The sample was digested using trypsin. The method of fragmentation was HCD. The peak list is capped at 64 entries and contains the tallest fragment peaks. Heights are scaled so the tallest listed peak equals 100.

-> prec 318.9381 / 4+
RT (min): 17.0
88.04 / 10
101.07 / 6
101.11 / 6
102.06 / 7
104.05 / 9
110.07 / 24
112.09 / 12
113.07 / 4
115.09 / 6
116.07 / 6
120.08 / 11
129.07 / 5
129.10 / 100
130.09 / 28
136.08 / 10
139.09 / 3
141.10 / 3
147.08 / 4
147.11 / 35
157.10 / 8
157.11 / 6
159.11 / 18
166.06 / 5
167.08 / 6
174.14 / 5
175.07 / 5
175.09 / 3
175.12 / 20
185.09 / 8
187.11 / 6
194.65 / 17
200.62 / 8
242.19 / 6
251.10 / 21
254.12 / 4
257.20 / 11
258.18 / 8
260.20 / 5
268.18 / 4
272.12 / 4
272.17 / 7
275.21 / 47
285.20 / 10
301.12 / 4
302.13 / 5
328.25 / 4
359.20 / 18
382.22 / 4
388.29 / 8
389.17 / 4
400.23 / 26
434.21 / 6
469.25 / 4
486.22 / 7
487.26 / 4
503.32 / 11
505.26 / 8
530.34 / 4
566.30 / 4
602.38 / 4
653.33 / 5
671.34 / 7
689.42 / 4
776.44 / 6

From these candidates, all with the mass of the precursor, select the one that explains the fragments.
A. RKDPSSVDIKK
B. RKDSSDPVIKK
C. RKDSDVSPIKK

The peptide is RKDPSSVDIKK (A). How many b and y ions does each candidate match? 12 for A, 8 for B and 8 for C.

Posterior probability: 0.99
Matched peaks:
m/z 129.10: y1-H2O
m/z 275.21: y2
m/z 147.11: y1
m/z 130.09: y1-NH3
m/z 400.23: b3
m/z 194.65: y3(2+)
m/z 112.09: Imm-R-NH3
m/z 257.20: y2-H2O
m/z 503.32: y4
m/z 88.04: Imm-D
m/z 285.20: b2
m/z 200.62: b3(2+)
m/z 258.18: y2-NH3
m/z 388.29: y3
m/z 671.34: b6
m/z 776.44: y7
m/z 101.11: Imm-K
m/z 434.21: b8-H2O(2+)
m/z 653.33: b6-H2O
m/z 302.13: internal-SVD
m/z 268.18: b2-NH3
m/z 254.12: internal-PSS-H2O
m/z 566.30: b5-H2O
m/z 389.17: internal-SSVD
m/z 602.38: y5
m/z 689.42: y6
m/z 382.22: b3-H2O
m/z 272.12: internal-PSS